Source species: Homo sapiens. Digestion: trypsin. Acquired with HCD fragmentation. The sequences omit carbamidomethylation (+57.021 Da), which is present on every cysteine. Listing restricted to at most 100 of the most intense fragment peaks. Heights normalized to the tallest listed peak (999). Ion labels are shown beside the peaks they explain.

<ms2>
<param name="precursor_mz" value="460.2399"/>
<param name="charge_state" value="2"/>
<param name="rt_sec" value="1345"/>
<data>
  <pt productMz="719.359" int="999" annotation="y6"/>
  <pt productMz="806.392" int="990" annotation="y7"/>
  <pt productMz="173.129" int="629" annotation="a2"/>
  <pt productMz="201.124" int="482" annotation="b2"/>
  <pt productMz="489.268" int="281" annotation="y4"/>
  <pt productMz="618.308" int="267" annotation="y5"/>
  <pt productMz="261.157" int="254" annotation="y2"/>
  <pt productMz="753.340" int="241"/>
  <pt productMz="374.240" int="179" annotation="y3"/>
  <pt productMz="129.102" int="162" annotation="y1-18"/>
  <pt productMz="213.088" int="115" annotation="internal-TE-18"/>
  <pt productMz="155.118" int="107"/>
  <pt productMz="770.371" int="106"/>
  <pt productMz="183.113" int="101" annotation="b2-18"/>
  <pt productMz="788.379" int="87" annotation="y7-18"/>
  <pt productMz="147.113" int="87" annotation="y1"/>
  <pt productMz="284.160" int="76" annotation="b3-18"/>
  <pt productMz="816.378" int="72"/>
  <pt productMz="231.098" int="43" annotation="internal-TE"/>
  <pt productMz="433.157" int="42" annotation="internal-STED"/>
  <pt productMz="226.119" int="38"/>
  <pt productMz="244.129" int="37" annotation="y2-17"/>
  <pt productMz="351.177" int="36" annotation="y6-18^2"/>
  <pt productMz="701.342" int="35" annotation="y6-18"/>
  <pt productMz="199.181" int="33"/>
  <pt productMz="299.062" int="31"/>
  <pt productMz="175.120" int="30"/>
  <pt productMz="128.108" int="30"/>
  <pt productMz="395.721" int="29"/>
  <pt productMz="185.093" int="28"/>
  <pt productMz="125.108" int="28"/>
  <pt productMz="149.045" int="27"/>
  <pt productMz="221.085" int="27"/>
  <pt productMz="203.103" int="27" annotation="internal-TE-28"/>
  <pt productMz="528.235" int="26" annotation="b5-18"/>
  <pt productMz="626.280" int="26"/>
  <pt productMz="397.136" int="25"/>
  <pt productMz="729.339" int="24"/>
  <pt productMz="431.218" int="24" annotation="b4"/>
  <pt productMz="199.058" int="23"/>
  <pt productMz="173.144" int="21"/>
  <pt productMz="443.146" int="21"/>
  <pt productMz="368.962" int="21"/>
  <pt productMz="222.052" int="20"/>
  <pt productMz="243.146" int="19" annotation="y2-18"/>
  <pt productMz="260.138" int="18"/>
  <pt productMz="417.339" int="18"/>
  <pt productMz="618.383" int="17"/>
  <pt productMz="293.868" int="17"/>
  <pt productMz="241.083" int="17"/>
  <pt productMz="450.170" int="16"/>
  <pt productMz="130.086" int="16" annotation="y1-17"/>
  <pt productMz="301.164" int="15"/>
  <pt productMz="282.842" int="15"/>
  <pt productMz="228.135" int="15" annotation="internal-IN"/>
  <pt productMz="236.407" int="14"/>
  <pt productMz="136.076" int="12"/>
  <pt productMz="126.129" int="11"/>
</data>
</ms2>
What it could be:
* ISTEDINK: secure, 99%
Molecular formula: C38H66N10O16; Calculated monoisotopic mass: 918.4658 Da; Mass error: -0.6 ppm; From protein: Cyclin-dependent kinase 16 (CDK16, Q00536); Neutral mass: 918.465 Da